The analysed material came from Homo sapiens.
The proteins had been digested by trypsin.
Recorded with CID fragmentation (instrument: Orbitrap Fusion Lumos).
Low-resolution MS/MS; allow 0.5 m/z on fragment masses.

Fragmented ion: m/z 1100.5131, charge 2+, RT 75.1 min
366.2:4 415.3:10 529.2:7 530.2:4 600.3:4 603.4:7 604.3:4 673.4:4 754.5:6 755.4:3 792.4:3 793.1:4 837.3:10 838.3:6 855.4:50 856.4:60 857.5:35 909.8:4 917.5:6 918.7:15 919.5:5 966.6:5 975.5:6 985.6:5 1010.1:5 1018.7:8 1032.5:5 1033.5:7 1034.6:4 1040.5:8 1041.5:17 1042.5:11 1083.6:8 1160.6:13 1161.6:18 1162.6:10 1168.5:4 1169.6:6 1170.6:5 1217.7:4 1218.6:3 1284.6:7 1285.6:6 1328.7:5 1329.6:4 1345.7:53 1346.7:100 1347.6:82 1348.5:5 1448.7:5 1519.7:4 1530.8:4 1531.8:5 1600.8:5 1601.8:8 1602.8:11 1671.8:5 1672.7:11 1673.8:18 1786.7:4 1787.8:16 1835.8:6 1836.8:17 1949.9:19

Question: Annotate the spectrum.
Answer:
mz,ion
366.2,y3
529.2,y4
600.3,y5
855.4,y8
1040.5,y10
1168.5,y12
415.3,b2
754.5,b6
917.5,b7
1032.5,b8
1160.6,b10
1217.7,b11
1345.7,b12
1600.8,b15
1671.8,b16
837.3,y8-H2O
1328.7,b12-NH3
755.4,b6 isotope
1218.6,b11 isotope
1329.6,b12-NH3 isotope

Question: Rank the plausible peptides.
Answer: [TMT6plex]-GQPGNAYDGAGQPSAAYLSM[Oxidation]
Confidence in the match: 99%

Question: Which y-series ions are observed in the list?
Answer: y3, y4, y5, y8, y10 and y12.